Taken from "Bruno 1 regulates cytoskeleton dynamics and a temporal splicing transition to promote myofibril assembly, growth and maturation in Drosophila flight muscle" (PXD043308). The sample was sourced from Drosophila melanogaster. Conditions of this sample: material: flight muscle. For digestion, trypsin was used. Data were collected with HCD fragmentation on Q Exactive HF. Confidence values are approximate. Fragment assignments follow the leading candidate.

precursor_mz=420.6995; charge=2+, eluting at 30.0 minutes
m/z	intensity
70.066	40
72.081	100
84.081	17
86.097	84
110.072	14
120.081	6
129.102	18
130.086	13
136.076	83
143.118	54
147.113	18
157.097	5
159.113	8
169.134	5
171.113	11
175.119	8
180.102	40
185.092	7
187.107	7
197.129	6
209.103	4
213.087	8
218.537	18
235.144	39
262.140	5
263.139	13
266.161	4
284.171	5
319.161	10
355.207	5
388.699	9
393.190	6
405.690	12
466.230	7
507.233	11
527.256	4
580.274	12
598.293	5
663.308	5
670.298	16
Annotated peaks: 147.11 -> y1 +K, 262.14 -> y2 +D, 319.16 -> y3 +G, 466.23 -> y4 +F, 580.27 -> y5 +N, 129.10 -> y1-18, 130.09 -> y1-17, 663.31 -> y6-64, 197.13 -> b2-64, 388.70 -> precursor-64^2, 84.08 -> immonium K-17, 86.10 -> immonium L/I, 120.08 -> immonium F
Potential peptides:
  LM[Oxidation]NFGDK - strong
Calculated mass: 839.3847 Da; Intensity explained: 28%; Bonds covered: 5 of 6; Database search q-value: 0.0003; Measured neutral mass: 839.384 Da; Termini: one end was not made by the enzyme